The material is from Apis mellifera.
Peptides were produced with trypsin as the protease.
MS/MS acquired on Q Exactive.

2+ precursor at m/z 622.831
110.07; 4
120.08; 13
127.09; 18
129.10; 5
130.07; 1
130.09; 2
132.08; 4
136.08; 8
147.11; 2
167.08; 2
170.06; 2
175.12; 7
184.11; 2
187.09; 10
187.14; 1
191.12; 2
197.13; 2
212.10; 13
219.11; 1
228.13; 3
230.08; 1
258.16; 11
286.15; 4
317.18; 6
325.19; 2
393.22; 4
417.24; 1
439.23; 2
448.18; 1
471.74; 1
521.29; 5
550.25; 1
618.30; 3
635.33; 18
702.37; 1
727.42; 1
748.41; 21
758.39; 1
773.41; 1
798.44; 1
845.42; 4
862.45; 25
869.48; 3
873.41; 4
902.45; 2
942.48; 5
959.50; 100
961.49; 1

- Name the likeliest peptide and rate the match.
  * VWPNINQFAR (confidence 99%)

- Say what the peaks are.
  imm F = 120.08, y1 = 175.12, internal PN-CO = 184.11, internal FA-CO = 191.12, internal PN = 212.10, internal FA = 219.11, internal NI = 228.13, a2 = 258.16, b2 = 286.15, internal PNI = 325.19, y3 = 393.22, internal PNIN = 439.23, y8-NH3^2+ = 471.74, y4 = 521.29, y5-NH3 = 618.30, y5 = 635.33, y6 = 748.41, y7-NH3 = 845.42, y7 = 862.45, y8-NH3 = 942.48, y8 = 959.50

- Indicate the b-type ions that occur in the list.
  b2.

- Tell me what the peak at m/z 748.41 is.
  The identity of the m/z 748.41 peak is y6: the last 6 residues (INQFAR), charge 1+.

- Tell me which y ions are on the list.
  y1, y3, y4, y5, y6, y7 and y8.

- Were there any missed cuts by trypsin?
  No missed cleavages.